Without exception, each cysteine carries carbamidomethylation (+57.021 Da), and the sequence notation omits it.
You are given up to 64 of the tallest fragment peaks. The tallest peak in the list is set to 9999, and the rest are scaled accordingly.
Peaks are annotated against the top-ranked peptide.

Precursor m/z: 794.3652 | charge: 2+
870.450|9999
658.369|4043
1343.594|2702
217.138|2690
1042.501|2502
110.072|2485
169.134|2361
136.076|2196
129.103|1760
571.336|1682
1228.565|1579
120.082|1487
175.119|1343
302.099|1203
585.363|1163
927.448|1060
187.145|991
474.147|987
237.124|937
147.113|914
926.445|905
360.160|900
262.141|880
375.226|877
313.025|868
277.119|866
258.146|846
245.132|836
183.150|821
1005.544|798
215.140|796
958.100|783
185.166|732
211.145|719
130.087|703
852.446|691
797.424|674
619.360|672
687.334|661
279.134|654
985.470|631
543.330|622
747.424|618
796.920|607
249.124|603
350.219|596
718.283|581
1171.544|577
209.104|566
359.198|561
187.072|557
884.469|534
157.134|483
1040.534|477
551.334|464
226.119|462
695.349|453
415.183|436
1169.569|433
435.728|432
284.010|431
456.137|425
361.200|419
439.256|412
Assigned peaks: 175.119 [y1+] | 361.200 [y2+] | 571.336 [y4+] | 658.369 [y5+] | 870.450 [y7+] | 435.728 [y7++] | 985.470 [y8+] | 1042.501 [y9+] | 1171.544 [y10+] | 1228.565 [y11+] | 1343.594 [y12+] | 245.132 [b2+] | 360.160 [b3+] | 852.446 [y7-H2O+] | 217.138 [a2+] | 183.150 [internal PL-CO] | 187.072 [internal GE] | 211.145 [internal PL] | 302.099 [internal DGE]
Peptide call: LMDGEGDPDSPLWR [99%]
Mods: none; Theoretical neutral mass: 1586.7035 Da; Error: +7.8 ppm; Bond coverage: 10 of 13; Organism: Homo sapiens; Residues the ladder does not order: L1-M2, P8-D9, P11-L12

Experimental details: This one is from Homo sapiens. Protease for the digest: trypsin. Fragmentation method: HCD.